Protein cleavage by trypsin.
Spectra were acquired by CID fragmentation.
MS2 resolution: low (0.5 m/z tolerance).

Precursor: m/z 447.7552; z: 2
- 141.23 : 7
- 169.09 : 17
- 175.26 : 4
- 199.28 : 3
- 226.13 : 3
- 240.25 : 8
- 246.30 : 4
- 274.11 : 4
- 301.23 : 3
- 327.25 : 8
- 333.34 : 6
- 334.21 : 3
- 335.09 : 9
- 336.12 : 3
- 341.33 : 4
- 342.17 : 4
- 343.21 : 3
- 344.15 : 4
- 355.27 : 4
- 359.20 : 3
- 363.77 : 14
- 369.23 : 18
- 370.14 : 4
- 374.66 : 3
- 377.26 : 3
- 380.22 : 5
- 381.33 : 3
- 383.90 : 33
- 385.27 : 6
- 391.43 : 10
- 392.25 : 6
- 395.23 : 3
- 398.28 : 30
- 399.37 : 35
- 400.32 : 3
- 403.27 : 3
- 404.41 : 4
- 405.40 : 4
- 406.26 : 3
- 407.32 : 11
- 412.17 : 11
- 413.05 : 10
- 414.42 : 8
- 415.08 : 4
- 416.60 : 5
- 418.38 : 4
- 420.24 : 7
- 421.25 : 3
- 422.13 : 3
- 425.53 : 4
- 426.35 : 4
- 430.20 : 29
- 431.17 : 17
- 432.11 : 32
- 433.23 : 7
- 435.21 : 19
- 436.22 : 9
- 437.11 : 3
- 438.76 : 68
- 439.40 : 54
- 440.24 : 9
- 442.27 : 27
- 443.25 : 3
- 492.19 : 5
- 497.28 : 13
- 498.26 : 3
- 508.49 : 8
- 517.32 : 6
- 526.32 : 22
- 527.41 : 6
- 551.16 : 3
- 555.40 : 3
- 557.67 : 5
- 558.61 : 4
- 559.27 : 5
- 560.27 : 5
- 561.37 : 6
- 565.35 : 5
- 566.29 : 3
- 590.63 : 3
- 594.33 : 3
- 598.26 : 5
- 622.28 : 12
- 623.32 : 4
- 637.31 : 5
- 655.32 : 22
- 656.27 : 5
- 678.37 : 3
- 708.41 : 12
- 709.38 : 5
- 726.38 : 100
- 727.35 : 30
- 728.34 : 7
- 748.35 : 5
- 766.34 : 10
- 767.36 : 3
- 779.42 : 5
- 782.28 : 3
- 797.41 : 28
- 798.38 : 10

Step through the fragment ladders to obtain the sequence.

The precursor ion (m/z 447.7552, charge 2+) has a neutral mass of 893.496 Da.

Take water plus a proton (19.018) as the start and read the y series from the C-terminus:
y(n) 301.23: +282.21 = an unread stretch
y(n) 398.28: +97.05 = P
y(n) 526.32: +128.04 = K/Q
y(n) 655.32: +129.00 = E
y(n) 726.38: +71.06 = A
y(n) 797.41: +71.03 = A
Taking the last y ion from MH+ leaves 97.09 = P

The b series is read from the N-terminus and starts from a proton (1.007):
b2 169.09: +168.08 = maybe A + P; order not shown
b4 369.23: +200.14 = maybe A + E, or L/I + S, or T + V; order not shown
b5 497.28: +128.05 = K/Q
b6 594.33: +97.05 = P
b8 748.35: +154.02 = maybe G + P; order not shown
Gap from the last b ion to MH+ - H2O: 128.14 = K/Q

Sequence with mass gaps: PAAE(K/Q)P(154.02 Da)(K/Q).

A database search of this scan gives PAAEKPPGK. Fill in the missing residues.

154.02 = PG (calculated 154.074)
Whole peptide: calculated 893.497 Da, measured 893.496.

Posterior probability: 99%
Peak annotations: b2 (169.09); y3 (301.23); y7^2+ (363.77); b4 (369.23); b4 isotope (370.14); y4 (398.28); y8^2+ (399.37); precursor-H2O^2+ (438.76); b5 (497.28); b5 isotope (498.26); y5 (526.32); y5 isotope (527.41); b6 (594.33); y6-H2O (637.31); y6 (655.32); y6 isotope (656.27); y7-H2O (708.41); y7 (726.38); y7 isotope (727.35); b8 (748.35); y8-H2O (779.42); y8 (797.41); y8 isotope (798.38)